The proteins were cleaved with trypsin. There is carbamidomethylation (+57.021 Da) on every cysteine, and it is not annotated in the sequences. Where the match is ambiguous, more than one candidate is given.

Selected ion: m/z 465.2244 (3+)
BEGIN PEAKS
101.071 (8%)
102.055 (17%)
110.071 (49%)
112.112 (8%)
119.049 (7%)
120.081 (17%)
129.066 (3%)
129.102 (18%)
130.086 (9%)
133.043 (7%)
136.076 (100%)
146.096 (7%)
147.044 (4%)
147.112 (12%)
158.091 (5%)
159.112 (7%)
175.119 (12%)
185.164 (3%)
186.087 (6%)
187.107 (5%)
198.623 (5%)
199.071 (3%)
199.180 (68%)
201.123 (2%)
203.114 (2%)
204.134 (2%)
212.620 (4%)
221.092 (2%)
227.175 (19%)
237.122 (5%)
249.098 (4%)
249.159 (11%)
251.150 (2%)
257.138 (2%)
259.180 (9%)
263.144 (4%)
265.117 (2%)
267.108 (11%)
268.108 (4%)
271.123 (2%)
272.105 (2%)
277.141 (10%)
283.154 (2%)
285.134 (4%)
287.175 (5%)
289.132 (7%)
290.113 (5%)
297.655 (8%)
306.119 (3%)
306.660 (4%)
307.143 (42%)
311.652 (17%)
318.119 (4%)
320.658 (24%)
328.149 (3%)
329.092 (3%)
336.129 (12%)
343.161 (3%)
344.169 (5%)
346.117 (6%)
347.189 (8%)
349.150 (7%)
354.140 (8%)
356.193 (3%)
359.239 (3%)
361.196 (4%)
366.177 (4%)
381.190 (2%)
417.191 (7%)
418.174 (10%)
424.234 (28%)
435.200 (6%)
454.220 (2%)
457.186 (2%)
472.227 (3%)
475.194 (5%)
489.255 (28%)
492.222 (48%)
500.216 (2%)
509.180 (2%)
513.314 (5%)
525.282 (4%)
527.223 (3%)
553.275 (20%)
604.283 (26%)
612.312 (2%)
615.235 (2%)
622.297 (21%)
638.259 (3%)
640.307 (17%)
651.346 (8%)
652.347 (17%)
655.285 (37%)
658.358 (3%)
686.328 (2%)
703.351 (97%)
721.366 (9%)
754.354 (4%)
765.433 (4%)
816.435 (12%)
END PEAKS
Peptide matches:
#1 (+26)-IFHESVYGQCK	90%
Calculated mass: 1392.6496 Da
Precursor mass error: +1.3 ppm
Explained intensity: 61%
Bonds covered: 9 of 10
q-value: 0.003
Annotation: 136.08: Imm-Y, 110.07: Imm-H, 492.22: y4, 307.14: y2, 655.29: y5, 424.23: b3, 320.66: b5 2+, 622.30: b5-H2O, 553.28: b4, 129.10: y1-H2O, 640.31: b5, 311.65: b5-H2O 2+, 102.06: Imm-E, 120.08: Imm-F, 147.11: y1, 336.13: int HES-H2O, 267.11: int HE, 418.17: y3-NH3, 277.14: b4 2+, 259.18: a2, 721.37: b6-H2O, 130.09: y1-NH3, 101.07: Imm-Q, 112.11: a1, 354.14: int HES, 159.11: int SV-CO, 133.04: Imm-C(cam), 349.15: int YGQ, 417.19: y3-H2O, 289.13: y2-H2O, 346.12: int GQC, 186.09: int GQ, 435.20: y3, 475.19: y4-NH3, 187.11: int SV, 287.18: b2, 158.09: int GQ-CO, 290.11: y2-NH3, 754.35: y6, 212.62: b3 2+, 525.28: a4, 285.13: int FH, 249.10: int HE-H2O, 328.15: y5 2+, 638.26: y5-NH3, 509.18: int YGQC, 221.09: int YG, 612.31: a5, 257.14: int FH-CO